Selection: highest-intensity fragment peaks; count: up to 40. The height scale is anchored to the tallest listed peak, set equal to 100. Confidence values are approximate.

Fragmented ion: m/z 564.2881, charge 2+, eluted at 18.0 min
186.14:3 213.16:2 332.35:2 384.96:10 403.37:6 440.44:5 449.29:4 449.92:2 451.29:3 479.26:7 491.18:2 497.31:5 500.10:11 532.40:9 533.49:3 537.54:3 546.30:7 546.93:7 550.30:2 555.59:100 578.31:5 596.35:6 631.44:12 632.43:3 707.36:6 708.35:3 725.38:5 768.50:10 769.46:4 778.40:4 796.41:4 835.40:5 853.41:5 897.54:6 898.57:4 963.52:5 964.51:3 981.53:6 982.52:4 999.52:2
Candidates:
  ETEHVEAGKK, very high
Formula: C47H78N14O18
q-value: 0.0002
Observed mass: 1126.562 Da
Labelled peaks: b2-H2O (213.16) | y7^2+ (384.96) | y4 (403.37) | y8^2+ (449.29) | b4-H2O (479.26) | b4 (497.31) | y9^2+ (500.10) | y5 (532.40) | y5 isotope (533.49) | precursor-H2O^2+ (555.59) | b5-H2O (578.31) | b5 (596.35) | y6 (631.44) | y6 isotope (632.43) | b6-H2O (707.36) | b6-H2O isotope (708.35) | b6 (725.38) | y7 (768.50) | y7 isotope (769.46) | b7-H2O (778.40) | b7 (796.41) | b8-H2O (835.40) | b8 (853.41) | y8 (897.54) | y8 isotope (898.57) | b9-H2O (963.52)

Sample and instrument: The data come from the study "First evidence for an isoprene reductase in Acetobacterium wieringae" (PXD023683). Recorded for this sample: organism: enrichment culture (Acetobacterium wieringae and Comamonas sp.); material: cells; medium: H2/bicarbonate minimal medium; treatment: no isoprene; time: 10 days. The peptides result from digestion with trypsin. Setup: Orbitrap Fusion Lumos, HCD. Low-resolution MS/MS; allow 0.5 m/z on fragment masses.